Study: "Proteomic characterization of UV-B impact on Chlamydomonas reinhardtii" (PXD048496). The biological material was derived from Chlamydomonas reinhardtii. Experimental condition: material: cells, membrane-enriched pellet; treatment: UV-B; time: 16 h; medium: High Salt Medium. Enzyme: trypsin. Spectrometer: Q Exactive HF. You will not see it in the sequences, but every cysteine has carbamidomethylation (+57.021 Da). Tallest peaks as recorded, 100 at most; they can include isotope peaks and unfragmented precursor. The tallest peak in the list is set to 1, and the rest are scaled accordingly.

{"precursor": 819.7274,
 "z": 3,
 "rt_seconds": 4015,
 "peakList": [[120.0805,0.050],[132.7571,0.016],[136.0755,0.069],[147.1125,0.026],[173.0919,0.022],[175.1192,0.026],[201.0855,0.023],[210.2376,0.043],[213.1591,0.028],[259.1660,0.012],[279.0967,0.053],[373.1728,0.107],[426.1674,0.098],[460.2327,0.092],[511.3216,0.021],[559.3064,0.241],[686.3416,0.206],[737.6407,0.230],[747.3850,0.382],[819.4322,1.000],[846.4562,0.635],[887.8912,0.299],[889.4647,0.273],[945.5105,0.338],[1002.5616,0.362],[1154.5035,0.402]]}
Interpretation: TAAELEADQSFYDAVVSTPSVEK (90%)
Modified residues: none; Formula: C107H165N25O41; Calculated mass: 2456.1595 Da; Intensity explained: 45%; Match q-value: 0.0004; Species: Chlamydomonas reinhardtii; Neutral mass: 2456.160 Da; Residues whose order the peaks leave open: T1-A2, A3-E4, L5-A7, D8-A14, S17-T18, P19-E22
Peak labels:
147.1125 y(1)
559.3064 y(5)
747.3850 y(7)
846.4562 y(8)
945.5105 y(9)
173.0919 b(2)
373.1728 b(4)
686.3416 b(7)
201.0855 internal-AE
279.0967 internal-YD
426.1674 internal-FYD
120.0805 imm F
136.0755 imm Y